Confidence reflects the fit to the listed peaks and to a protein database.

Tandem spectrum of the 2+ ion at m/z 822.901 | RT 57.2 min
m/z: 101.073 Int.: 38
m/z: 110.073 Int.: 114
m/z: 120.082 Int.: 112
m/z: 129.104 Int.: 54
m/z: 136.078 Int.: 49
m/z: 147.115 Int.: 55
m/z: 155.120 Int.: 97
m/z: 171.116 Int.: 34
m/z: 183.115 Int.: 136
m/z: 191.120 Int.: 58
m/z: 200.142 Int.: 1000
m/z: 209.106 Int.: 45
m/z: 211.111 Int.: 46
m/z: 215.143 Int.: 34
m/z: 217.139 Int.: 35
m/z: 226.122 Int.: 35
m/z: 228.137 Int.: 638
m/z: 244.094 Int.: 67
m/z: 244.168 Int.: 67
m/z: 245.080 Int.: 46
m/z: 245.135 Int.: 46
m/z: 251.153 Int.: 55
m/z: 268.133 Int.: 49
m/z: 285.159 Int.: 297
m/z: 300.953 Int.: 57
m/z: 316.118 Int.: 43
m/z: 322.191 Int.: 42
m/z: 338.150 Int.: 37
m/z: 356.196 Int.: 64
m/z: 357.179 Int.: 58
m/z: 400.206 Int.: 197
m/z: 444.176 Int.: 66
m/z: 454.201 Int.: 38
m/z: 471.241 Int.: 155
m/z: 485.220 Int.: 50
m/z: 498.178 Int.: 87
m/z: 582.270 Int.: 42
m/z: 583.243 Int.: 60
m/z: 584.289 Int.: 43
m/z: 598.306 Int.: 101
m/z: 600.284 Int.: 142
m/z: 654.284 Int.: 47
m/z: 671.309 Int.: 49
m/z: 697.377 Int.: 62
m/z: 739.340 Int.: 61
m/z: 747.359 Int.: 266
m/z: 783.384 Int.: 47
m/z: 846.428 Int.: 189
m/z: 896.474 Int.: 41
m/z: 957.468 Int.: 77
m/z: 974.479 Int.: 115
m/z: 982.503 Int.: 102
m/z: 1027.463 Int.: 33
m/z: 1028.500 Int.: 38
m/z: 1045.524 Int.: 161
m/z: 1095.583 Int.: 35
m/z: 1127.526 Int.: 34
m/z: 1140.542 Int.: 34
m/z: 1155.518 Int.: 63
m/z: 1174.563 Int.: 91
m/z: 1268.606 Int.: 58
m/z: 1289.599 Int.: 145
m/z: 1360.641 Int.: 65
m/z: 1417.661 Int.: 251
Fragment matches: 200.142 is a2 | 228.137 is b2 | 285.159 is b3 | 747.359 is y6 | 1417.661 is y13 | 400.206 is y3 | 846.428 is y7 | 1045.524 is y9 | 471.241 is y4 | 1289.599 is y11 | 600.284 is y5 | 974.479 is y8 | 110.073 is imm H | 120.082 is imm F | 1174.563 is y10 | 957.468 is y8-NH3 | 244.094 is GAD internal | 444.176 is DEAQ internal | 1360.641 is y12 | 356.196 is b4 | 583.243 is b6-NH3 | 357.179 is LGAD internal | 251.153 is HL internal | 485.220 is FEAH internal | 671.309 is b7 | 268.133 is b3-NH3 | 654.284 is b7-NH3 | 245.135 is y2-H2O | 245.080 is DE internal | 211.111 is b2-NH3 | 209.106 is AH internal | 316.118 is ADE internal | 322.191 is AHL internal | 582.270 is y5-H2O | 101.073 is imm Q | 454.201 is b5-NH3 | 1028.500 is y9-NH3 | 338.150 is EAH internal | 171.116 is LG internal
Sequence: NLGADEAQVFEAHLM
Reliability: near certain
Calculated monoisotopic mass: 1643.7614 Da
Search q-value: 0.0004
Observed mass: 1643.787 Da
Termini: one end was not made by the enzyme
Residues whose order the peaks leave open: N1-L2, H13-M15

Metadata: Sample conditions: material: bacterial cells; medium: meat simulation medium; time: exponential growth phase. Enzyme: trypsin. Tandem mass spectra were obtained on Q Exactive HF-X by means of HCD fragmentation.